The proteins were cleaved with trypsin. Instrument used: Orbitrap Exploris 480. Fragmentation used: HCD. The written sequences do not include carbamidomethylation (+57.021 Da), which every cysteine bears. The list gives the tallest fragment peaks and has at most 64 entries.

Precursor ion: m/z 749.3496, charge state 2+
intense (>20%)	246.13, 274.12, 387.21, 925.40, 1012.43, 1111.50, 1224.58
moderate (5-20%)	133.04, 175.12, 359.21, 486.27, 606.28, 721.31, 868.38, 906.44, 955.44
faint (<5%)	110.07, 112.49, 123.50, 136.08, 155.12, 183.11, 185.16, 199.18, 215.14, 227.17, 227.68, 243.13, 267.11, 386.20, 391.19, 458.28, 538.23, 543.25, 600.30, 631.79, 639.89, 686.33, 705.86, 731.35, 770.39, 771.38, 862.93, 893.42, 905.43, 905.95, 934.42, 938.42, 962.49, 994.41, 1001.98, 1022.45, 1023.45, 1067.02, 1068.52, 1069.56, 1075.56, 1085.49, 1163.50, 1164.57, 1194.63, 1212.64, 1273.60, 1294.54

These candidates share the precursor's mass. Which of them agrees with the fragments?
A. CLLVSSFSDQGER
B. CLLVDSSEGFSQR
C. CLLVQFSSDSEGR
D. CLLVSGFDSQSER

Pick D, CLLVSGFDSQSER. Looking at matched b and y ions, we get 8 for A, 7 for B, 7 for C and 12 for D.

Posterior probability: 0.99
Matched peaks:
1012.43: y9
387.21: b3
274.12: b2
1111.50: y10
246.13: a2
1224.58: y11
925.40: y8
606.28: y5
721.31: y6
359.21: a3
133.04: a1
486.27: b4
175.12: y1
868.38: y7
994.41: y9-18
391.19: y3
458.28: a4
227.17: internal LL
199.18: internal LL-28